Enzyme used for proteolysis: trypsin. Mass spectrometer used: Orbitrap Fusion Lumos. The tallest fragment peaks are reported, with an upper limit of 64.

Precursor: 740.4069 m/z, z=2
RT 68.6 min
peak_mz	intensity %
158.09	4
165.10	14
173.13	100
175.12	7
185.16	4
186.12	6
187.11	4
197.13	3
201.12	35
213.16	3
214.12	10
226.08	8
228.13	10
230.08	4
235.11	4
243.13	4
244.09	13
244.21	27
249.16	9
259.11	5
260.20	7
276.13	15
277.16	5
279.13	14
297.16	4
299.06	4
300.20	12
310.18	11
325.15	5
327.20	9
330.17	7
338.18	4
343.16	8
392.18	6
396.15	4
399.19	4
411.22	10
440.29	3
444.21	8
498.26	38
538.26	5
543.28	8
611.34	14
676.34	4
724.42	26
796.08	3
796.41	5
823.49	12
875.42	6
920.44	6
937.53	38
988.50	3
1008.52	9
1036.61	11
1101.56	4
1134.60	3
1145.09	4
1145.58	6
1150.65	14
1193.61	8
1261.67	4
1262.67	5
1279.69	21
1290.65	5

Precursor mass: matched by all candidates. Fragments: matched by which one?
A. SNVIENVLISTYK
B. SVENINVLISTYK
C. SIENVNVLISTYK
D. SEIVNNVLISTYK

Candidate C.

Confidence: 0.99
Assignments:
- a2, 173.13
- internal VL-CO, 185.16
- internal NV-CO, 186.12
- b2, 201.12
- internal VL, 213.16
- internal NV, 214.12
- internal EN-H2O, 226.08
- internal IE, 243.13
- internal EN, 244.09
- y2, 310.18
- internal ENV-H2O, 325.15
- internal NVL, 327.20
- b3, 330.17
- internal ENV, 343.16
- y3, 411.22
- internal NVLI, 440.29
- b4, 444.21
- y4, 498.26
- b5, 543.28
- y5, 611.34
- y6, 724.42
- y7, 823.49
- y8, 937.53
- y9, 1036.61
- y10, 1150.65
- y11-H2O, 1261.67
- y11-NH3, 1262.67
- y11, 1279.69